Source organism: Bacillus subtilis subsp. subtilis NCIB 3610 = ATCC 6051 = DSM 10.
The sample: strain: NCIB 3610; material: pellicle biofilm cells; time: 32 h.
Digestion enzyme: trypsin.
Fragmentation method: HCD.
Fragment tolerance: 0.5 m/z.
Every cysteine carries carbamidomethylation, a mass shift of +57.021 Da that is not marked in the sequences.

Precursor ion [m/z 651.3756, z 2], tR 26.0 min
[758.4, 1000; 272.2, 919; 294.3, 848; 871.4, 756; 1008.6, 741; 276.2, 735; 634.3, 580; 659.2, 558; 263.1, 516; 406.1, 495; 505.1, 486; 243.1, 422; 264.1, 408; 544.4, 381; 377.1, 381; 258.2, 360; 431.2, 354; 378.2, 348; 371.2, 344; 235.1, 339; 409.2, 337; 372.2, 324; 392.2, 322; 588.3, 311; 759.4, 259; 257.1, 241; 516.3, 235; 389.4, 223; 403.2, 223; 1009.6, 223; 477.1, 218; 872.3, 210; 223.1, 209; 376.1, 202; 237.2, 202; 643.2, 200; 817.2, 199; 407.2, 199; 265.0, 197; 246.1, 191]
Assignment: HGVHIVAGSVAVR
Conf.: 0.90
Could also be: none close
PTMs: none; Molecular formula: C57H96N20O15; Calculated mass: 1300.7364 Da; Mass error: +0.2 ppm; Taxon: Bacillus subtilis; Measured neutral mass: 1300.737 Da
Annotation: {"257.1": "y2-NH3", "276.2": "b3-H2O", "294.3": "b3", "403.2": "a4", "431.2": "b4", "505.1": "y10(2+)", "516.3": "a5", "544.4": "b5", "588.3": "y6", "659.2": "y7", "758.4": "y8", "759.4": "y8 isotope", "871.4": "y9", "872.3": "y9 isotope", "1008.6": "y10", "1009.6": "y10 isotope"}